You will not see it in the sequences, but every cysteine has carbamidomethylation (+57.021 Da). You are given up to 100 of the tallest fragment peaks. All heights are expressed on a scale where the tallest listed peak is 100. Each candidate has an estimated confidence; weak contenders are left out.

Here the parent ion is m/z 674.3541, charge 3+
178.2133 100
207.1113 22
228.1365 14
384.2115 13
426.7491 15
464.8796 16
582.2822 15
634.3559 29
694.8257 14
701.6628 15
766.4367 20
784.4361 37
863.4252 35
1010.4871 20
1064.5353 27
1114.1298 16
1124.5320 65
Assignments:
634.3559: y5
863.4252: y7 +DN
1010.4871: y8 +F
1124.5320: y9 +N
784.4361: b6
384.2115: b6-NH3(2+)
Candidates, best first:
1) LK(+114.04)NINSINFDNPVYQK - 90%
Mods: a diglycine remnant of ubiquitin on K2 | Monoisotopic mass: 2020.0378 Da | Mass error: +1.3 ppm | Matched intensity: 42% | Backbone bonds with an ion: 5 of 15 | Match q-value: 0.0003 | Protein: Low-density lipoprotein receptor (LDLR, P01130) | Organism: Homo sapiens | Precursor neutral mass: 2020.040 Da | Order not fixed by the main ion series: L1-S6, D10-N11, P12-K16

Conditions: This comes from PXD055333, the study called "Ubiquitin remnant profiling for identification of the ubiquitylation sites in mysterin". The sample was obtained from Homo sapiens. The enzyme used for digestion was trypsin. Tandem mass spectra were obtained on Orbitrap Fusion Lumos by means of HCD fragmentation.